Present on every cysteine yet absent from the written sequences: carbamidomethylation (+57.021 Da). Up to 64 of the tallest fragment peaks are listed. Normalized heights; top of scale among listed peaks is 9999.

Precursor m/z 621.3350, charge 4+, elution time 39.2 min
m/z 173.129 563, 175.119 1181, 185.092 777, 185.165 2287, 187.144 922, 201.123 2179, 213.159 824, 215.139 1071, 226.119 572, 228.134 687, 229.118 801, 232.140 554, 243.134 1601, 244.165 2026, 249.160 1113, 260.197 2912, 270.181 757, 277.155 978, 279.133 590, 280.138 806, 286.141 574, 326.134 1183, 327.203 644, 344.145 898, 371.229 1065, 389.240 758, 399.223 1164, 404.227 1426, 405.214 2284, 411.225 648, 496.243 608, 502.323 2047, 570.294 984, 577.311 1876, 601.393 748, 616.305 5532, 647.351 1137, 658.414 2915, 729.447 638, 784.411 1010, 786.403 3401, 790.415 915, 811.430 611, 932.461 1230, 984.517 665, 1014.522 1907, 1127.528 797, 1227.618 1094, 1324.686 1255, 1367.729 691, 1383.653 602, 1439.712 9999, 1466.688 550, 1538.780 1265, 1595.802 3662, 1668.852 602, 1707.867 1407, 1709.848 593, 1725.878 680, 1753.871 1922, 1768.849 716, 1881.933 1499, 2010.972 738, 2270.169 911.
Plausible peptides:
1) IVSRPEELREDDVGTGAGVLEIK, probability 0.99
Monoisotopic mass: 2481.3075 Da; Precursor error: +1.4 ppm; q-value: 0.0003; From protein: T-complex protein 1 subunit gamma (CCT3, A0A8C0T730); Protein's organism: Canis lupus; Stretches of unproven order: S3-E7, L8-D11, T15-G16, I22-K23
What each peak is:
185.165: a2+
213.159: b2+
215.139: internal EL-CO
228.134: internal AGV
243.134: internal EL
260.197: y2+
270.181: internal GVL
371.229: y3-H2O+
389.240: y3+
399.223: internal GVLE
502.323: y4+
601.393: y5+
658.414: y6+
729.447: y7+
790.415: y22+++
811.430: b7+
932.461: b18-H2O++
1324.686: b11+
1439.712: b12+
1538.780: b13+
1595.802: b14+
1725.878: a16+
1753.871: b16+
1881.933: b18+
2270.169: y21+

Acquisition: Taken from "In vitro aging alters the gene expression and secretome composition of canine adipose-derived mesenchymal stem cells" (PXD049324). Sample from Canis lupus familiaris. Recorded for this sample: strain: adipose-derived mesenchymal stem cells; material: secretome (conditioned culture medium); health: healthy donor; medium: serum-free DMEM low glucose, 48 h; extract: TCA/deoxycholate protein precipitation, trypsin digest. The sample was digested using trypsin. Which instrument? Q Exactive Plus.